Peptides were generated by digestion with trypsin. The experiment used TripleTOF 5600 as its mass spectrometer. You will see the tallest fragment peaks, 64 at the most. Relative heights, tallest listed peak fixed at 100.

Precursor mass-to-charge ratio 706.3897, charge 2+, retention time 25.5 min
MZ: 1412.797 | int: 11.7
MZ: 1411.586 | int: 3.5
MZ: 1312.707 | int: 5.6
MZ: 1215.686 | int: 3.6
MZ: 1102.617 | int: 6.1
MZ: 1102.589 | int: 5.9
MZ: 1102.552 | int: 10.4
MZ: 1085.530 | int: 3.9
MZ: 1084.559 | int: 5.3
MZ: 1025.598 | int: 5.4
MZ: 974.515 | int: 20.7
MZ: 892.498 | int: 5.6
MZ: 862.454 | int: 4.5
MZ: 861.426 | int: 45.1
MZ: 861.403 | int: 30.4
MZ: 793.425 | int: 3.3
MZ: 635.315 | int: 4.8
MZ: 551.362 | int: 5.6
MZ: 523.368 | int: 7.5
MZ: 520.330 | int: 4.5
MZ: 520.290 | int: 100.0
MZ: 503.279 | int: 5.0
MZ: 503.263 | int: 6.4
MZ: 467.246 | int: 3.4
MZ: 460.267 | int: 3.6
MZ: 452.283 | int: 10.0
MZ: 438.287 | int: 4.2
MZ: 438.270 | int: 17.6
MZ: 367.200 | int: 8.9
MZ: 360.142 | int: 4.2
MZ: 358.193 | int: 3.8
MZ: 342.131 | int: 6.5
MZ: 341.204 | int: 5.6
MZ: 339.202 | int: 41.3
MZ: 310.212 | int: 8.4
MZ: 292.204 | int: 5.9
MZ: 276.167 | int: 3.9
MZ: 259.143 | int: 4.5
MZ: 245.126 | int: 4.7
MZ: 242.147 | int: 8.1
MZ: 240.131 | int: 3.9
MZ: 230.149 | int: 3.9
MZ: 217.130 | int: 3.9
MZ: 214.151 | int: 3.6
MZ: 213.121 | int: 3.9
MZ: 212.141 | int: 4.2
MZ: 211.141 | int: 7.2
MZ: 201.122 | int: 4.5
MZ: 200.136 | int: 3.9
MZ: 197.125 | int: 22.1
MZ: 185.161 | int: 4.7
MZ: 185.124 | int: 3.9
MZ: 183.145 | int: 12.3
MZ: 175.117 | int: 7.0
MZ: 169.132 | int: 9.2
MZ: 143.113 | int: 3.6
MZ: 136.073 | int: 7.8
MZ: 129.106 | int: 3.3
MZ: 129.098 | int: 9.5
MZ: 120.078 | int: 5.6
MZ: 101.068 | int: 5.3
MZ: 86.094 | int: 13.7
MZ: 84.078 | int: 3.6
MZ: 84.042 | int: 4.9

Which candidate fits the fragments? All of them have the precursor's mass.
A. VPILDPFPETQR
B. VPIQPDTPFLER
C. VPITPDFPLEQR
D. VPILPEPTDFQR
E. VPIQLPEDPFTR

Answer E: VPIQLPEDPFTR.

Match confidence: almost certain, 99%
Identified fragments:
- 86.094: imm(L/I)
- 169.132: a2
- 175.117: y1
- 197.125: b2
- 245.126: int PF
- 259.143: y2-NH3
- 276.167: y2
- 292.204: b3-H2O
- 310.212: b3
- 339.202: int PIQ
- 342.131: int PED
- 438.270: b4
- 452.283: int PIQL
- 503.263: y4-NH3
- 520.290: y4
- 551.362: b5
- 635.315: y5
- 861.403: y7
- 1084.559: y9-H2O
- 1085.530: y9-NH3
- 1102.552: y9
- 1312.707: y11